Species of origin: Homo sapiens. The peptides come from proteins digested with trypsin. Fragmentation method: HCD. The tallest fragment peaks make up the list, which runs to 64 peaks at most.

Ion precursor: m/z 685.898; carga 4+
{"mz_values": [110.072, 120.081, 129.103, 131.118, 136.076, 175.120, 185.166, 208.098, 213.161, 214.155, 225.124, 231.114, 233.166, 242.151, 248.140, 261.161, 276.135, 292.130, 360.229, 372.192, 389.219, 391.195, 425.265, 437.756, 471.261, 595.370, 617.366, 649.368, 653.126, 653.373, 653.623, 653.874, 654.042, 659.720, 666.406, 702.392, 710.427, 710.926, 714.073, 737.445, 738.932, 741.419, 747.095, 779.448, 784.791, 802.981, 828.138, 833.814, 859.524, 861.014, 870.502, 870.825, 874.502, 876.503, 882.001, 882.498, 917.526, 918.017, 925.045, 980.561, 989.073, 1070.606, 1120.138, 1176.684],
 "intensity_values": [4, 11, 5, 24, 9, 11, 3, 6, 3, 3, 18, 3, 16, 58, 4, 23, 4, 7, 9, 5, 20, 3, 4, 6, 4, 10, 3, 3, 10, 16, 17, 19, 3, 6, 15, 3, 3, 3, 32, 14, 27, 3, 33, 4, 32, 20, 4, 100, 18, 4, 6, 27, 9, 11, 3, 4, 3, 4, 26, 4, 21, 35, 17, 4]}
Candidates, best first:
- IQFLVYQMLKGLRYIHAAGIIHR	firm
Formula: C129H206N36O28S | Theoretical neutral mass: 2739.5523 Da | Intensity explained: 81% | Bonds covered: 18 of 22 | Observed mass: 2739.563 Da
Peak annotations: [(110.072, "imm(H)"), (120.081, "imm(F)"), (136.076, "imm(Y)"), (175.120, "y1"), (185.166, "int(LV-CO)"), (213.161, "int(LV)"), (214.155, "a2"), (225.124, "b2-NH3"), (233.166, "int(FL-CO)"), (242.151, "b2"), (248.140, "int(QF-CO)"), (261.161, "int(FL)"), (276.135, "int(QF)"), (292.130, "int(YQ)"), (360.229, "int(FLV)"), (372.192, "b3-NH3"), (389.219, "b3"), (425.265, "y3"), (437.756, "y8^2"), (595.370, "y5"), (653.874, "y11^2"), (659.720, "y17^3"), (666.406, "y6"), (710.427, "y12^2"), (710.926, "y12^2 M+1"), (714.073, "y18^3"), (737.445, "y7"), (738.932, "y13^2"), (747.095, "y19^3"), (784.791, "y20^3"), (802.981, "y14^2"), (833.814, "y21^3"), (859.524, "y15^2"), (874.502, "y8"), (876.503, "y22^3"), (925.045, "y16^2"), (980.561, "y17-NH3^2"), (989.073, "y17^2"), (1070.606, "y18^2"), (1120.138, "y19^2"), (1176.684, "y20^2")]